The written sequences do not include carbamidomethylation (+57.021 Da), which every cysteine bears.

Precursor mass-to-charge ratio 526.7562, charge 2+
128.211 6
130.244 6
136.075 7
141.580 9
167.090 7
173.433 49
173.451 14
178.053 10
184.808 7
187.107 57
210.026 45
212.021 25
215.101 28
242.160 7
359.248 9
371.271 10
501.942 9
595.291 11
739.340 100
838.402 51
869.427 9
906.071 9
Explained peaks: [(739.340, "y(7)"), (187.107, "a(2)"), (838.402, "y(8)"), (215.101, "b(2)"), (595.291, "y(5)")]
Top candidate: DVVGSTSTMR [90%]
Mods: none; Monoisotopic mass: 1051.4968 Da; Error: +1.0 ppm; Explained intensity: 51%; Cleavages seen: 3 of 9; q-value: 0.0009; From protein: Cilia- and flagella-associated protein 57 (Cfap57, Q9D180); Residues: 1183-1192; Taxon: Mus musculus

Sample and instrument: Taxonomy: Mus musculus. Sample details: material: testis lysate; treatment: SLX/SLXL1 antibody immunoprecipitation. Digestion: trypsin. Spectra were acquired by HCD fragmentation.